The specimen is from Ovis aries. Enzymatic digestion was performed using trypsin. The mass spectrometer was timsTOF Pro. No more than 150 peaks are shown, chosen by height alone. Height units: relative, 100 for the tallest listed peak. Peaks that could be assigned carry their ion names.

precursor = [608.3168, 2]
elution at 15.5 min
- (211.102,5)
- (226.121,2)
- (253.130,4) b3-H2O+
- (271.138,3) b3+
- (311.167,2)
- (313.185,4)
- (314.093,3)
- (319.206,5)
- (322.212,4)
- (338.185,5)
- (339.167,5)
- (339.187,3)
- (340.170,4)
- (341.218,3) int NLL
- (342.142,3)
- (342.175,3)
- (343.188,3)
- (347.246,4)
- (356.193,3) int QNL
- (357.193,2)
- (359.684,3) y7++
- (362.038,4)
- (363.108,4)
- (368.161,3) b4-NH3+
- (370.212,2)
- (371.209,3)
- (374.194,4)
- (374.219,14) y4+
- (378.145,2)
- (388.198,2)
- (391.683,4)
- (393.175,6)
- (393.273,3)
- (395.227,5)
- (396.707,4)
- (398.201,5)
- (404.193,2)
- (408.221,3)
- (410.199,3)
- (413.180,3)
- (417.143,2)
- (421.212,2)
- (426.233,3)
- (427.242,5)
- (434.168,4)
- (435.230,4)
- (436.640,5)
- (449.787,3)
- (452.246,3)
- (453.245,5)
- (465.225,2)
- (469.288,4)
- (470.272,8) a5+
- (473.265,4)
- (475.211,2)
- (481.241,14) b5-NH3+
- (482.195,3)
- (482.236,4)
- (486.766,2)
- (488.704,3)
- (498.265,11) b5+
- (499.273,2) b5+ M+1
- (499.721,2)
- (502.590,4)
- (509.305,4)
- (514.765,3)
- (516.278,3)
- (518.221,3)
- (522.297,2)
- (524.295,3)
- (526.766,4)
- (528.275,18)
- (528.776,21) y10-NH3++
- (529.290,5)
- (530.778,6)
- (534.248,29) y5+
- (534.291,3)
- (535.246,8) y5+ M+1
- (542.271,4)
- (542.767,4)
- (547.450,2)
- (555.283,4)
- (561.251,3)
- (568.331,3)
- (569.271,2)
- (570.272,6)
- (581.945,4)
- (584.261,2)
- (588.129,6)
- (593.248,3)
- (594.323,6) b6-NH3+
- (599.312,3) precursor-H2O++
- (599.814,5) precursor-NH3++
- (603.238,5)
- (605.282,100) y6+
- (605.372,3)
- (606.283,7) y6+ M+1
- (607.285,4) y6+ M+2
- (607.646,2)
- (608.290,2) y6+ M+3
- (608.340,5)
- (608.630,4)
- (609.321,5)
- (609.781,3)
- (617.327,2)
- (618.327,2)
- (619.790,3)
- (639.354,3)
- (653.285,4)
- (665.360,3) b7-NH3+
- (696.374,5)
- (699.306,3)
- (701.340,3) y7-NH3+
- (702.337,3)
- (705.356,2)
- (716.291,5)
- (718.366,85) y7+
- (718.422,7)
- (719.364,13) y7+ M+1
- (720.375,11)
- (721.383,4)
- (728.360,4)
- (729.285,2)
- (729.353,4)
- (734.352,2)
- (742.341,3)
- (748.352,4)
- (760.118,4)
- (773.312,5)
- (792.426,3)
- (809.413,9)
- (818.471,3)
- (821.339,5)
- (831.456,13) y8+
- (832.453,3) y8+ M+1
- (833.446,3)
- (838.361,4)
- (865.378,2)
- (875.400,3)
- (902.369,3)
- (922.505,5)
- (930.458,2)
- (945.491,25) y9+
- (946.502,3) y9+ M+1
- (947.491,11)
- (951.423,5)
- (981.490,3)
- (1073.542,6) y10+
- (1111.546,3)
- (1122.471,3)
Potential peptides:
- AAQNLLAC[+57.0215]GAAR [0.99]
Elemental formula: C49H86N18O16S | Precursor mass error: +0.0 ppm | Bonds covered: 7 of 11 | Neutral mass: 1214.619 Da